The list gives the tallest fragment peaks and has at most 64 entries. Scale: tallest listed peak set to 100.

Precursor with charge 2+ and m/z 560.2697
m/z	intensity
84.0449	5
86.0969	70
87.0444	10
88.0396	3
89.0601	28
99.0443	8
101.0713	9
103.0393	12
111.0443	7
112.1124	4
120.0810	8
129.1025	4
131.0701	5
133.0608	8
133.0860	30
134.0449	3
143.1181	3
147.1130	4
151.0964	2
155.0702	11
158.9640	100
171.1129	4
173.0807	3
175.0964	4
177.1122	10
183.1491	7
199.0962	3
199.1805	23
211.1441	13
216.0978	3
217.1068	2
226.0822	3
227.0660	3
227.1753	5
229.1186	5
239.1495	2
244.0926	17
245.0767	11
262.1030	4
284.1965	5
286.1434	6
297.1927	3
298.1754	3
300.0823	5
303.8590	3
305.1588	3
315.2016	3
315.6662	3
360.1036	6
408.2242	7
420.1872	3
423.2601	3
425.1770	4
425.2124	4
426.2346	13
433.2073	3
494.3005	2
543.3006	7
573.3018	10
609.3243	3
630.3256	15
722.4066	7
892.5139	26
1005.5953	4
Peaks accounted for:
| m/z | ion |
|---|---|
| 84.04 | imm. Q-17 |
| 86.10 | imm. L/I |
| 88.04 | imm. D |
| 101.07 | imm. Q |
| 112.11 | a1 |
| 120.08 | imm. F |
| 134.04 | y1 |
| 183.15 | a2 |
| 211.14 | b2 |
| 244.09 | y2-18 |
| 245.08 | y2-17 |
| 262.10 | y2 |
| 298.18 | b3 |
| 360.10 | y3-17 |
| 408.22 | b4-18 |
| 420.19 | internal SQFG |
| 426.23 | b4 |
| 433.21 | internal FGLD |
| 573.30 | b5 |
| 630.33 | b6 |
Best candidate: (+26)-IASQFGLDQD - 90%
Monoisotopic mass: 1118.5244 Da
Explained intensity: 35%
Cleavages seen: 7 of 9
Taxon: Nitrososphaera viennensis
Residues the ladder does not order: I1-A2, L7-D8

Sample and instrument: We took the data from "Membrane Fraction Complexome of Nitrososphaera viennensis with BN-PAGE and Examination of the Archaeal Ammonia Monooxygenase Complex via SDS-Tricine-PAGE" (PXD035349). Sample: Nitrososphaera viennensis EN76. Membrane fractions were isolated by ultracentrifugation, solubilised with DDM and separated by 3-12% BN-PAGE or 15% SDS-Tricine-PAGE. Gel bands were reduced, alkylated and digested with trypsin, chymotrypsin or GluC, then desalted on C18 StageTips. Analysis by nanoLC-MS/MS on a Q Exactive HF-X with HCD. Experimental condition: strain: EN76; material: membrane fraction; medium: freshwater medium with ammonium chloride and pyruvate; setting: continuous bioreactor culture; extract: n-dodecyl-beta-D-maltoside solubilised membrane proteins, gel bands. Protein digestion was performed with trypsin. The peak lists were processed by MaxQuant, which moves fragments of known charge to their 1+ m/z.